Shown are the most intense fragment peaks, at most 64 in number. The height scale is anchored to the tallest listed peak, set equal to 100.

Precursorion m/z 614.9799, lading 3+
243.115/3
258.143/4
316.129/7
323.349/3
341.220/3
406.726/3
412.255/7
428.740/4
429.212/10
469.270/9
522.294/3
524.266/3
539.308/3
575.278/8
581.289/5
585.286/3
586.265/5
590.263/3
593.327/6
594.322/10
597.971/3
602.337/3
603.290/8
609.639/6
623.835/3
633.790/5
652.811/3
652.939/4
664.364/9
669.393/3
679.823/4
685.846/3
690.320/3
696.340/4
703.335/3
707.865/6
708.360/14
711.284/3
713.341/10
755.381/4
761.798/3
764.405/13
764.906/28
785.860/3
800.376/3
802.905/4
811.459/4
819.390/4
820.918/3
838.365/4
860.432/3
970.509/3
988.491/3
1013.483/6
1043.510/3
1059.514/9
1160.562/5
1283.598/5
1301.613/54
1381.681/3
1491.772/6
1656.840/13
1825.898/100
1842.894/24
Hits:
* WELLNQAQEHFGKDK (0.99)
Modifications: none | Matched intensity: 29% | Bonds covered: 8 of 14 | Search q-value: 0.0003 | Species: Homo sapiens | Precursor neutral mass: 1841.918 Da | Order not fixed by the main ion series: N5-Q6, E9-H10, F11-K15
Identified fragments:
243.115/3 = ?
258.143/4 = ?
316.129/7 = b2+
323.349/3 = ?
341.220/3 = internal LLN
406.726/3 = ?
412.255/7 = ?
428.740/4 = ?
429.212/10 = b3+
469.270/9 = ?
522.294/3 = ?
524.266/3 = ?
539.308/3 = ?
575.278/8 = ?
581.289/5 = ?
585.286/3 = y10-H2O++
586.265/5 = ?
590.263/3 = ?
593.327/6 = ?
594.322/10 = y5+
597.971/3 = ?
602.337/3 = ?
603.290/8 = ?
609.639/6 = ?
623.835/3 = ?
633.790/5 = ?
652.811/3 = ?
652.939/4 = ?
664.364/9 = ?
669.393/3 = ?
679.823/4 = ?
685.846/3 = ?
690.320/3 = b11-NH3++
696.340/4 = ?
703.335/3 = ?
707.865/6 = y12++
708.360/14 = ?
711.284/3 = ?
713.341/10 = ?
755.381/4 = y13-H2O++
761.798/3 = ?
764.405/13 = y13++
764.906/28 = ?
785.860/3 = ?
800.376/3 = ?
802.905/4 = ?
811.459/4 = ?
819.390/4 = ?
820.918/3 = ?
838.365/4 = ?
860.432/3 = y7+
970.509/3 = ?
988.491/3 = y8+
1013.483/6 = ?
1043.510/3 = ?
1059.514/9 = y9+
1160.562/5 = ?
1283.598/5 = y11-H2O+
1301.613/54 = y11+
1381.681/3 = ?
1491.772/6 = ?
1656.840/13 = y14+
1825.898/100 = ?
1842.894/24 = ?

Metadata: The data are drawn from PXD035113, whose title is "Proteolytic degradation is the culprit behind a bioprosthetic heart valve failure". The sample material stems from Homo sapiens. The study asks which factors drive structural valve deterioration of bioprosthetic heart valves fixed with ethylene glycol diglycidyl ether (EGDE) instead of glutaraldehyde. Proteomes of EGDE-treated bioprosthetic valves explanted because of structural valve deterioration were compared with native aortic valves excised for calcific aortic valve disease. Digestion was done with trypsin. Instrument of acquisition: maXis.